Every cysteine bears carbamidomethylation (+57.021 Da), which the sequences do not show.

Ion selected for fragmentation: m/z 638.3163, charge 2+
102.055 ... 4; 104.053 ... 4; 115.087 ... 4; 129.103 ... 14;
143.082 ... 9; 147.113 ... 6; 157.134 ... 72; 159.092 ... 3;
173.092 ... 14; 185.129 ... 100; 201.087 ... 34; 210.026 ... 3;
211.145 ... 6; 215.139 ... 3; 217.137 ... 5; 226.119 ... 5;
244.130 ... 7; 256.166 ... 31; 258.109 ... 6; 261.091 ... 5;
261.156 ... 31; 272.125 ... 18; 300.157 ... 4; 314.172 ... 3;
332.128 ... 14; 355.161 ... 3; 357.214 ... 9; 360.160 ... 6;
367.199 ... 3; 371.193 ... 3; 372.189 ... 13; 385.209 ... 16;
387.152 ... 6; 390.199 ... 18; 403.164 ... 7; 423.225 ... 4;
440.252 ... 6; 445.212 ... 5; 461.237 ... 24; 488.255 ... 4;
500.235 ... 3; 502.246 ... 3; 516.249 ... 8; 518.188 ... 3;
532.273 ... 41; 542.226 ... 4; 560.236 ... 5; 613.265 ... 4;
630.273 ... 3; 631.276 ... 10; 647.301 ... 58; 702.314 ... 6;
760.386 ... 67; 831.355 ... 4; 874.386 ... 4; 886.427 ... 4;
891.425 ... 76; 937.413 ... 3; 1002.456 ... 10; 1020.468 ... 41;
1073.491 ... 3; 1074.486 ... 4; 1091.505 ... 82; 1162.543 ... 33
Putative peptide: LAAEMLDAAENK
ID confidence: 99%
Chemical formula: C53H90N14O20S
Calculated mass: 1274.6177 Da
Intensity explained: 91%
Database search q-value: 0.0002
Protein: Small ribosomal subunit protein uS7 (rpsG, Q9KUZ8)
Protein positions: 120-131
Organism: Vibrio cholerae
Observed mass: 1274.618 Da
Order not fixed by the main ion series: none
Fragment annotation: {"y1": 147.113, "y2": 261.156, "y3": 390.199, "y4": 461.237, "y5": 532.273, "y6": 647.301, "y7": 760.386, "y8": 891.425, "y9": 1020.468, "y10": 1091.505, "y11": 1162.543, "b2": 185.129, "b3": 256.166, "b4": 385.209, "b5": 516.249, "b9": 886.427, "y1-H2O": 129.103, "y2-NH3": 244.130, "y3-H2O": 372.189, "y6-NH3": 630.273, "y9-H2O": 1002.456, "y10-H2O": 1073.491, "y10-NH3": 1074.486, "b4-H2O": 367.199, "a2": 157.134, "a4": 357.214, "a5": 488.255, "int AA-CO": 115.087, "int AA": 143.082, "int AE-CO": 173.092, "int AE": 201.087, "int DAA": 258.109, "int EM": 261.091, "int AAE": 272.125, "int LDA": 300.157, "int AEM": 332.128, "int MLD": 360.160, "int LDAA": 371.193, "int DAAE": 387.152, "int AAEM": 403.164, "int AEML": 445.212, "immonium E": 102.055, "immonium M": 104.053}

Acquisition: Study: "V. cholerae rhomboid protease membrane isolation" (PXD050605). Species of origin: Vibrio cholerae O1 biovar El Tor str. N16961. Sample conditions: strain: N16961; material: membrane fraction; fraction: gel band 10. Digestion enzyme: trypsin. Measured on Orbitrap Fusion Lumos.